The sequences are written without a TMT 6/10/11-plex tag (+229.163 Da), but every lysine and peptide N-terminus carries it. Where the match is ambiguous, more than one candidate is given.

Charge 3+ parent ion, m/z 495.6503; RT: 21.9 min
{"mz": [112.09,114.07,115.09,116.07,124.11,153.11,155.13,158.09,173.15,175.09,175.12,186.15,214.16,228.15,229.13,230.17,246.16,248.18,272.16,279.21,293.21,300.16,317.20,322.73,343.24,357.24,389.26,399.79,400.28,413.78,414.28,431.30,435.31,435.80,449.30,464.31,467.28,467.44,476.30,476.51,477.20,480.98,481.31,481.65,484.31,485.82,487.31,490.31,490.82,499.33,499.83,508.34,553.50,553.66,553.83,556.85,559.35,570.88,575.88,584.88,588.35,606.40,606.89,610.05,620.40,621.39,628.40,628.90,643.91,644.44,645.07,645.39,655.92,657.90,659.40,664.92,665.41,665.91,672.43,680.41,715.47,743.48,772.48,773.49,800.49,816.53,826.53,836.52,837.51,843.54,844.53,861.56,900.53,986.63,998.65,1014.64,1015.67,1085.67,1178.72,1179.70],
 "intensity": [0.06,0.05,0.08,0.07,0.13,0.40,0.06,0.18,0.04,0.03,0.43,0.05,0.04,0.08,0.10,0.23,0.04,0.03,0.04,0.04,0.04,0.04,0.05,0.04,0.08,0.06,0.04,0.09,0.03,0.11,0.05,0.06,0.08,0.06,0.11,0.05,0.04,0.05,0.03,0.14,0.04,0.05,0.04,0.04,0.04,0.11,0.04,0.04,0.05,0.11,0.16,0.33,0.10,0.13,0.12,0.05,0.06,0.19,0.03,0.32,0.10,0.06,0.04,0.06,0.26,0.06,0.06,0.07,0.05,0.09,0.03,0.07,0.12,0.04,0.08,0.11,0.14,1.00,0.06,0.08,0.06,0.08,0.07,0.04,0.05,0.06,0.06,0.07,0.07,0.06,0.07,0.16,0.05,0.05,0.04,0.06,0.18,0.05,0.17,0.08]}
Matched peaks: 112.09 is Imm-R-NH3; 158.09 is y1-NH3; 175.12 is y1; 230.17 is cleaved tag; 413.78 is b4^2; 449.30 is b5^2; 487.31 is y4; 490.82 is b6-H2O^2; 499.83 is b6^2; 556.85 is b7^2; 588.35 is y5; 655.92 is b9^2; 659.40 is y6; 998.65 is b6
Peptide candidates:
1) APAKATNVVR (65%)
Precursor neutral mass: 1483.929 Da

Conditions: Organisms in this study: Homo sapiens and Rattus norvegicus. The sample was digested using Arg-C. The instrument was Orbitrap Fusion Lumos, and the fragmentation method was HCD.